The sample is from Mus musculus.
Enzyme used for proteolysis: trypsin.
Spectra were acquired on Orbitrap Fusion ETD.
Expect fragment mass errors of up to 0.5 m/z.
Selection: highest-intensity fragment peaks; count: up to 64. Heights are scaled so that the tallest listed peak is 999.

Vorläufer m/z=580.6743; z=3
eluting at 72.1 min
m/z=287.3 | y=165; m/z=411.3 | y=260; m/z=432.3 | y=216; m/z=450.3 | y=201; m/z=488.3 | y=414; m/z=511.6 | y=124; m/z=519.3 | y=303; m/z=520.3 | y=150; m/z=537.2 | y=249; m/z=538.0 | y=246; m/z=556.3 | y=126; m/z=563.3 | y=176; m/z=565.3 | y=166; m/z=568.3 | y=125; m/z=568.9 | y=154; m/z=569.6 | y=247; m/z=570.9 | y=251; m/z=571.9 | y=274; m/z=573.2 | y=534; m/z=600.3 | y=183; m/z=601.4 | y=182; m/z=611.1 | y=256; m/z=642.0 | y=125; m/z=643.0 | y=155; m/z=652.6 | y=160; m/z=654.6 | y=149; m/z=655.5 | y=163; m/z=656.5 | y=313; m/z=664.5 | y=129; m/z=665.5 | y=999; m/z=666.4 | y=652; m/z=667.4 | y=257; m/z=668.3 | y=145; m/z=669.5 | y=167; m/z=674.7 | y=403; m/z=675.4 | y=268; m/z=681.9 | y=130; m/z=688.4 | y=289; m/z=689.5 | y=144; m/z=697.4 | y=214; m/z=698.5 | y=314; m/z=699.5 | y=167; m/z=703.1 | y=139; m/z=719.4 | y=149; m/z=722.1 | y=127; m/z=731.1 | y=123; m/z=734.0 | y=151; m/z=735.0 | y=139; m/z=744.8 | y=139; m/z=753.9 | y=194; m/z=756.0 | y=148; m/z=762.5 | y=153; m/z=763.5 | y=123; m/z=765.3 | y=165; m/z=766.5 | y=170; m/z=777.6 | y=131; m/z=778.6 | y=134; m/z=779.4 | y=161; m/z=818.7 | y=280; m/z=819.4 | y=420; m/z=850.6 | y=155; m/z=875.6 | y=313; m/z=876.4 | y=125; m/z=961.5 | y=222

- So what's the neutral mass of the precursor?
  The neutral mass is 1739.001 Da, from (m/z − 1.00728) × 3.

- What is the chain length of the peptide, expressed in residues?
  Residues: 16.

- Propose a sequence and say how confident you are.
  {"LAIIPQEPVLFSGTVR": "99%"}

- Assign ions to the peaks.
  432.3 y4; 519.3 y5; 666.4 y6; 779.4 y7; 488.3 y9 2+; 665.5 y12 2+; 722.1 y13 2+; 778.6 y14 2+; 411.3 b4; 765.3 b7; 961.5 b9; 734.0 b14 2+; 656.5 y12-H2O 2+; 667.4 y6 iso1

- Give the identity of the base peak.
  Peak at m/z 665.5, assigned y12 2+: the last 12 residues (PQEPVLFSGTVR), charge 2+.

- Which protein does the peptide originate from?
  ATP-binding cassette sub-family C member 5 (Abcc5, Q9R1X5), residues 1269 to 1284.

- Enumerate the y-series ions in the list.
  y4, y5, y6, y7, y9, y12, y13 and y14.